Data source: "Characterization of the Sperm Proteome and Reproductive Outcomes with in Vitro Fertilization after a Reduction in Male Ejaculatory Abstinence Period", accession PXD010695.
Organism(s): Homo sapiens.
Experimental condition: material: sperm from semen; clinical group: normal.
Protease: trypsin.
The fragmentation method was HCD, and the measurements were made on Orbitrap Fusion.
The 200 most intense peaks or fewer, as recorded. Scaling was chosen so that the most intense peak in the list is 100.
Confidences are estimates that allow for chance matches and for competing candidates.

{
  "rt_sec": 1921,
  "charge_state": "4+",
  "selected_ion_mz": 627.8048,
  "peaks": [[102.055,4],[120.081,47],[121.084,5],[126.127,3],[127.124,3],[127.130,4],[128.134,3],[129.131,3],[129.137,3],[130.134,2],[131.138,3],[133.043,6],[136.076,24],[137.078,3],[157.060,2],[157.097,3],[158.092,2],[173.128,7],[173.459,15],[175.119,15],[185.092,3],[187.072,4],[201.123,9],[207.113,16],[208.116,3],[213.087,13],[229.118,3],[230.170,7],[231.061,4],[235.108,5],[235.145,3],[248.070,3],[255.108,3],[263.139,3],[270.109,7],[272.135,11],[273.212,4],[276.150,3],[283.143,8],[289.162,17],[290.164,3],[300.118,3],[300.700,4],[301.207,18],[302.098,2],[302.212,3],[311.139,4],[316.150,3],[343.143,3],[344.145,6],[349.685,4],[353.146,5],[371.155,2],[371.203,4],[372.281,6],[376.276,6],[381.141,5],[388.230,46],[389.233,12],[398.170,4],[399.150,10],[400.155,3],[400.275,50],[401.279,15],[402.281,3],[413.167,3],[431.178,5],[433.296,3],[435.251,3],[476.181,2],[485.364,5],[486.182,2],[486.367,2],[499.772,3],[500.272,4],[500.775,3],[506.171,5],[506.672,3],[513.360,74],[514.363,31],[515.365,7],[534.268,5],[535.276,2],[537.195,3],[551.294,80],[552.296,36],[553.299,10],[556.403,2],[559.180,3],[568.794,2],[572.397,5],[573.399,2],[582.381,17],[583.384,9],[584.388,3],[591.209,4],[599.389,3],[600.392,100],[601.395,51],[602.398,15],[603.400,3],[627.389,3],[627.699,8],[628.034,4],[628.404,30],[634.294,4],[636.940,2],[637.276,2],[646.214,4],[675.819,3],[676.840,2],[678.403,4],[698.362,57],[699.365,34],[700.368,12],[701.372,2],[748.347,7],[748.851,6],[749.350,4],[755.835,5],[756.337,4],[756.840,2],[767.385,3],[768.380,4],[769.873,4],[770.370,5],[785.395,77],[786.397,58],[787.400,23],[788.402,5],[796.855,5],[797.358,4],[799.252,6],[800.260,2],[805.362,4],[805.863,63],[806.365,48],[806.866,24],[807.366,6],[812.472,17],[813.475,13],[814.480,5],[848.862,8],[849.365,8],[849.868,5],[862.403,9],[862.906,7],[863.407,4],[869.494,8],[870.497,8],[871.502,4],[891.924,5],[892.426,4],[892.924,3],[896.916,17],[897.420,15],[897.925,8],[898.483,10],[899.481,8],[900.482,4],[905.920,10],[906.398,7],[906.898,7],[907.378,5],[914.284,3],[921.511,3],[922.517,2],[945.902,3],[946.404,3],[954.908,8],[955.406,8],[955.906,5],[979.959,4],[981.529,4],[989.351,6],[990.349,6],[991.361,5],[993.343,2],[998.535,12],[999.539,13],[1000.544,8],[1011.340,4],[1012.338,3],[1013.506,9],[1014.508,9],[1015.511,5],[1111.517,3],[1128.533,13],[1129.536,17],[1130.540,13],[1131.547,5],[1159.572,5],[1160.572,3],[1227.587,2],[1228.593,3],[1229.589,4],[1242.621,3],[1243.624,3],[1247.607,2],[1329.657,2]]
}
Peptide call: (tmt)-AVISPDGEC(cam)SIDDLSFYVNR + a sodium ion in place of a proton (+21.982 Da) (site open)
P(correct): 0.90
Runners-up: nothing close
Measured neutral mass: 2507.190 Da
Marked peaks: y1 at 175.12, y2 at 289.16, y3 at 388.23, y4 at 551.29, y4++ at 276.15, y5 at 698.36, y5++ at 349.69, y6 at 785.40, y7 at 898.48, y8 at 1013.51, y11++ at 675.82, y12++ at 755.84, y14++ at 848.86, y16++ at 954.91, b1 at 301.21, b2 at 400.28, b3 at 513.36, b4 at 600.39, b6 at 812.47, b7 at 869.49, b8 at 998.54, y1-NH3 at 158.09, y2-NH3 at 272.14, y3-NH3 at 371.20, y4-NH3 at 534.27, y6-H2O at 767.39, y16-H2O++ at 945.90, b4-H2O at 582.38, b10-H2O at 1227.59, a1 at 273.21, a2 at 372.28, a3 at 485.36, a4 at 572.40, int(SP-CO) at 157.10, int(IS-CO) at 173.13, int(SP) at 185.09, int(GE) at 187.07, int(IS) at 201.12, int(SF-CO) at 207.11, int(PD) at 213.09, int(DL) at 229.12, int(SF) at 235.11, int(YV-CO) at 235.15, int(C(cam)S) at 248.07, int(YV) at 263.14, int(PDG) at 270.11, int(FY-CO) at 283.14, int(SPD) at 300.12, int(DGE) at 302.10, int(FY) at 311.14, int(DLS) at 316.15, int(SFY) at 398.17, int(PDGE) at 399.15, int(PDGEC(cam)) at 559.18, int(PDGEC(cam)S) at 646.21, imm E at 102.06, imm F at 120.08, imm C(cam) at 133.04, imm Y at 136.08, intact tag at 230.17, reporter ion at 126.13, reporter ion at 127.12, reporter ion at 127.13, reporter ion at 128.13, reporter ion at 129.13, reporter ion at 129.14, reporter ion at 130.13, reporter ion at 131.14, imm F 13C at 121.08, imm Y 13C at 137.08, int(SF-CO) 13C at 208.12, y2 13C at 290.16, b1 13C at 302.21, y3 13C at 389.23, int(PDGE) 13C at 400.16, b2 13C at 401.28, b2 13C2 at 402.28, a3 13C at 486.37, b3 13C at 514.36, b3 13C2 at 515.37, y4-NH3 13C at 535.28, y4 13C at 552.30, y4 13C2 at 553.30, a4 13C at 573.40, b4-H2O 13C at 583.38, b4-H2O 13C2 at 584.39, b4 13C at 601.40, b4 13C2 at 602.40, b4 13C3 at 603.40, y5 13C at 699.37, y5 13C2 at 700.37, y5 13C3 at 701.37, y12++ 13C at 756.34, y12++ 13C2 at 756.84, y6 13C at 786.40, y6 13C2 at 787.40, y6 13C3 at 788.40, b6 13C at 813.48, b6 13C2 at 814.48, y14++ 13C at 849.37, y14++ 13C2 at 849.87, b7 13C at 870.50, b7 13C2 at 871.50, y7 13C at 899.48, y7 13C2 at 900.48, y16-H2O++ 13C at 946.40, y16++ 13C at 955.41, y16++ 13C2 at 955.91, b8 13C at 999.54, b8 13C2 at 1000.54, y8 13C at 1014.51, y8 13C2 at 1015.51, b10-H2O 13C at 1228.59, b10-H2O 13C2 at 1229.59